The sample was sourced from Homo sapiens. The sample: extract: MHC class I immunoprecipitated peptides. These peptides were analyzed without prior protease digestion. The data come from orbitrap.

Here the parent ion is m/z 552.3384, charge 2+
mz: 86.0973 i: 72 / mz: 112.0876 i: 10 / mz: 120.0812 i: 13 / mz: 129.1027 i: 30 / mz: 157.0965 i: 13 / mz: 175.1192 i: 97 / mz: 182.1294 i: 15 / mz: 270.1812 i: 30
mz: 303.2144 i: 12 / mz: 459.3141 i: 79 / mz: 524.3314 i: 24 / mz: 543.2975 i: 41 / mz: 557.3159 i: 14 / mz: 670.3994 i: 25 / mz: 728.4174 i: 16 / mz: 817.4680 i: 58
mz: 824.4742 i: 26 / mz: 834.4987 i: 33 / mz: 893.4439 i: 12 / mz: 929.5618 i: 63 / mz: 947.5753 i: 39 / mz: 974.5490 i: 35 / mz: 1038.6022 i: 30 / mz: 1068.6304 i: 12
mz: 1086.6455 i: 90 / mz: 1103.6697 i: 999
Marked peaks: 175.1192: y1 +R, 303.2144: y2 +K, 459.3141: y3 +R, 834.4987: y6 +FID, 947.5753: y7 +I, 157.0965: b2 +GV, 270.1812: b3 +I, 929.5618: b8, 557.3159: y4-NH3, 670.3994: y5-NH3, 817.4680: y6-NH3, 129.1027: a2, 1103.6697: precursor, 86.0973: L/I immonium, 112.0876: R-NH3 immonium, 120.0812: F immonium
Likeliest peptide: GVIFIDRKR (high, 99%)
PTMs: none
Elemental formula: C50H86N16O12
Calculated monoisotopic mass: 1102.6611 Da
Mass error: +1.0 ppm
Share of listed intensity explained: 84%
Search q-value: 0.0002
Protein match: 1-acyl-sn-glycerol-3-phosphate acyltransferase alpha (AGPAT1, Q99943)
Location: 143-151
Neutral mass: 1102.662 Da